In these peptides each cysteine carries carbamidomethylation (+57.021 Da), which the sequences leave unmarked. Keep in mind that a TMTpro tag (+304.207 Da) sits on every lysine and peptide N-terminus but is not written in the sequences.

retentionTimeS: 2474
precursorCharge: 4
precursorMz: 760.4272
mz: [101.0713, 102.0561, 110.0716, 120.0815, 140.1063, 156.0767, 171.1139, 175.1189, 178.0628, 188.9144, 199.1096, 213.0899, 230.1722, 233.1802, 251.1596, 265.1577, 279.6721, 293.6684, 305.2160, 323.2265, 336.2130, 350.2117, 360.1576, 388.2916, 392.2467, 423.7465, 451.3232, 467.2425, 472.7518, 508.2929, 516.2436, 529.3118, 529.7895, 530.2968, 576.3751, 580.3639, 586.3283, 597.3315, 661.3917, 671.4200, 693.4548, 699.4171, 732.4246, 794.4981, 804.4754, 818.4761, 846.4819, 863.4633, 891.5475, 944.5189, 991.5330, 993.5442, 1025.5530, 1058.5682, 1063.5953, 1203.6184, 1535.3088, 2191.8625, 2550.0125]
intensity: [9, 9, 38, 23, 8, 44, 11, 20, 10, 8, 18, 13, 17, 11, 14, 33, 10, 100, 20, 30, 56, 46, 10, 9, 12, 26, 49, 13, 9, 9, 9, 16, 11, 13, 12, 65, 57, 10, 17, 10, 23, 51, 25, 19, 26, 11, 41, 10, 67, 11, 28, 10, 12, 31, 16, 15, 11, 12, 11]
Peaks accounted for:
ion	m/z
y1 +K	451.3232
y2 +E	580.3639
y3 +I	693.4548
y4 +T	794.4981
y5 +P	891.5475
y16+++	818.4761
b1 +S	392.2467
b2 +H	529.3118
b2++	265.1577
b3 +G	586.3283
b3++	293.6684
b4 +I	699.4171
b4++	350.2117
b5 +F	846.4819
b5++	423.7465
b7 +PD	1058.5682
b7++	529.7895
b11+++	597.3315
b18+++	863.4633
a4	671.4200
int GI	171.1139
int PT	199.1096
int PD	213.0899
int FPD	360.1576
int DPSK	732.4246
immonium Q	101.0713
immonium E	102.0561
immonium H	110.0716
immonium F	120.0815
tag ion	305.2160
Match: SHGIFPDPSKDMQVPTIEK
P(correct): 99%
Mods: only the fixed ones
Precursor mass error: +2.3 ppm
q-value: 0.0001
Species: Mus musculus

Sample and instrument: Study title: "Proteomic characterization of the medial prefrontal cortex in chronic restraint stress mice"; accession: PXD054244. Species: Mus musculus. Experimental condition: material: medial prefrontal cortex. Cleaved with trypsin. Acquired on Orbitrap Fusion Lumos.